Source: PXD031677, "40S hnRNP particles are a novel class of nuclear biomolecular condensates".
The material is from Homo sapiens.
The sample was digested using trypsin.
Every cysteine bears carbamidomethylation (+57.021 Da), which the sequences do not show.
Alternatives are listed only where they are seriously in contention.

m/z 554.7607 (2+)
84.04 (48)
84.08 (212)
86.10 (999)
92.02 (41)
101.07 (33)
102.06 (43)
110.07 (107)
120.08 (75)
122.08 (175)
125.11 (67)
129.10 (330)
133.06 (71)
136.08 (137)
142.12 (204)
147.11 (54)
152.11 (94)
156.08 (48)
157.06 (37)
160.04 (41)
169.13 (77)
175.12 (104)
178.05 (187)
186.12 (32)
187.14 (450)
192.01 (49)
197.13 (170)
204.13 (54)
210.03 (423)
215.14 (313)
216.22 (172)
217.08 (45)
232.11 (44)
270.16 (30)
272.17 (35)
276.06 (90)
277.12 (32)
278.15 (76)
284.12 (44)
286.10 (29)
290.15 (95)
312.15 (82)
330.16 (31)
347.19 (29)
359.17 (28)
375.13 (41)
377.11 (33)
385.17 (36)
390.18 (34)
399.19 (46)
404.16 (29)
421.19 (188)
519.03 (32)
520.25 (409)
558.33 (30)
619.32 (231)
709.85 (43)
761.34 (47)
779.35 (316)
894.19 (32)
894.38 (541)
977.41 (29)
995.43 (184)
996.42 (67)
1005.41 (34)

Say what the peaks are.
ion	m/z
y2	290.15
y3	421.19
y4	520.25
y5	619.32
y6	779.35
y6++	390.18
y7	894.38
y8	995.43
b2	215.14
b3	330.16
y3-NH3	404.16
y6-H2O	761.34
y8-H2O	977.41
b2-H2O	197.13
b3-H2O	312.15
a2	187.14
int. TD	217.08
int. DC	276.06
int. CVV	359.17
int. DCV	375.13
int. TDC	377.11
imm L/I	86.10

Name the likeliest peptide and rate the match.
1) LTDCVVMRD (confidence 99%)

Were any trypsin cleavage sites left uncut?
1 (after R8).

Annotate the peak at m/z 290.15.
That's y2 at m/z 290.15, in other words the last 2 residues (RD), charge 1+.

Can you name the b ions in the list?
b2 and b3.

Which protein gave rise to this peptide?
Heterogeneous nuclear ribonucleoprotein A1 (HNRNPA1, P09651), residues 40 to 48 (shared; other genes: 4).